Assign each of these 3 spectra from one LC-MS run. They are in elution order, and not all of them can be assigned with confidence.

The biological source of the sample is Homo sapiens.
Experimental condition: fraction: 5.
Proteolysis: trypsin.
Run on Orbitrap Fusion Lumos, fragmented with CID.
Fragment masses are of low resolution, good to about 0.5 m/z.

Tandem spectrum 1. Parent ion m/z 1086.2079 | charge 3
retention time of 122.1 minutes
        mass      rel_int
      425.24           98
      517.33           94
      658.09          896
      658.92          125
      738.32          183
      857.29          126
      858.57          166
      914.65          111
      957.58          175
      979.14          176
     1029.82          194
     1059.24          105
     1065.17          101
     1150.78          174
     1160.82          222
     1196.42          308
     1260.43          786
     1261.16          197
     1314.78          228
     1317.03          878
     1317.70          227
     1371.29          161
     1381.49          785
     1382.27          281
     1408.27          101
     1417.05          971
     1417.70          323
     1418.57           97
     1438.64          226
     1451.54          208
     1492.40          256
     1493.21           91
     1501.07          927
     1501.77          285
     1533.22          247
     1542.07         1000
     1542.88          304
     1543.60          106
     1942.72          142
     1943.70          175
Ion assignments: 425.24 y3 +C(triox)VR; 738.32 y6 +LEA; 1942.72 y16; 1150.78 y17 2+ +K(tmt); 517.33 b3 +(tmt)-SSI; 858.57 b6 +LLD; 957.58 b7 +V; 1314.78 b8 +K(tmt); 658.09 b8 2+; 857.29 b11 2+ +PWD; 914.65 b12 2+ +D; 979.14 b13 2+ +E; 1029.82 b14 2+ +T; 1160.82 b16 2+ +DM(ox); 1196.42 b17 2+ +A; 1260.43 b18 2+ +Q; 1317.03 b19 2+ +L; 1381.49 b20 2+ +E; 1417.05 b21 2+ +A; 1492.40 b22 2+ +C(triox); 1542.07 b23 2+ +V; 1533.22 b23-NH3 2+ or b23-H2O 2+; 1943.70 y16 M+1
Shortlist:
#1 (tmt)-SSILLDVK(tmt)PWDDETDM(ox)AQLEAC(triox)VR | 85%
Modified residues: a TMT 6/10/11-plex tag on the N-terminus, a TMT 6/10/11-plex tag on K8, oxidation on M16 and trioxidation on C22 | Monoisotopic mass: 3255.6045 Da | From protein: Elongation factor 1-delta (EEF1D, P29692) | Measured neutral mass: 3255.602 Da | Order not fixed by the main ion series: S1-I3, L4-D6, P9-D11, D15-M16

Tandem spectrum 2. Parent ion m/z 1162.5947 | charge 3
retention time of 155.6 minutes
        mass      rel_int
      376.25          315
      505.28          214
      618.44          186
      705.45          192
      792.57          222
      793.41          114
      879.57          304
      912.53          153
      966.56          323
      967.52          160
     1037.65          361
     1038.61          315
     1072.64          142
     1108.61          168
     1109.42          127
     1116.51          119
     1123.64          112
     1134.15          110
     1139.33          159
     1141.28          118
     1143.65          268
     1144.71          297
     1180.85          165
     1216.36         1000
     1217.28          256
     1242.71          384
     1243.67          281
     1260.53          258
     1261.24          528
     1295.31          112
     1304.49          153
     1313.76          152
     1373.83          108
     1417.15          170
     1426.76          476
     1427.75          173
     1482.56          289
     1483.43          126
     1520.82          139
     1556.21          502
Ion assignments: 376.25 y1 +K(tmt); 505.28 y2 +E; 618.44 y3 +L; 705.45 y4 +S; 792.57 y5 +S; 879.57 y6 +S; 966.56 y7 +S; 1037.65 y8 +A; 1108.61 y9 +A; 1143.65 b5; 1242.71 b6 +V; 1313.76 b7 +A; 1426.76 b8 +L; 1139.33 b15 2+; 1260.53 b18 2+ +TAA; 1304.49 b19 2+ +S; 1556.21 b24 2+; 1180.85 b16-H2O 2+; 1216.36 b17-H2O 2+; 1295.31 b19-H2O 2+; 793.41 y5 M+1; 967.52 y7 M+1; 1109.42 y9 M+1; 1243.67 b6 M+1; 1427.75 b8 M+1
Shortlist:
#1 (tmt)-EK(tmt)LC(triox)YVALDFEQEMATAASSSSLEK(tmt) | 80%
Measured neutral mass: 3484.762 Da

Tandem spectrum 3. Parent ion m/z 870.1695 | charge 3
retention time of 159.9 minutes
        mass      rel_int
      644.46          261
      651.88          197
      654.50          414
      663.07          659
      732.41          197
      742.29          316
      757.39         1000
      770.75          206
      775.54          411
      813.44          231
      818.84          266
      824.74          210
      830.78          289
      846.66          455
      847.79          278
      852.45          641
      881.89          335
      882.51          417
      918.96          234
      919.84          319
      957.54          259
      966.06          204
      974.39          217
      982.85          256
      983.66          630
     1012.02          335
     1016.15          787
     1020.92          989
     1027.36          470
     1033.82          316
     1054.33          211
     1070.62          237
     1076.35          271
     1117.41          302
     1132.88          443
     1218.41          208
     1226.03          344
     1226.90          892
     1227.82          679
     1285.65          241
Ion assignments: 846.66 y3 +K(tmt)LK(tmt); 983.66 y4 +D(na); 1226.03 y6 +IE; 663.07 y7 2+ +V; 918.96 y12 2+; 1076.35 y15 2+ +ADE; 1132.88 y16 2+ +L; 644.46 b4; 957.54 b7 +ELA; 1070.62 b8 +L; 813.44 b13 2+; 881.89 b14 2+ +D(na); 1117.41 b16 2+ +K(tmt)L; 847.79 y3 M+1
Shortlist:
#1 (tmt)-DLADELALVDVIEDK(tmt)LK(tmt) plus a sodium ion in place of a proton (+21.982 Da), site not determined | 90%
From protein: L-lactate dehydrogenase A chain (LDHA, P00338) | Measured neutral mass: 2607.487 Da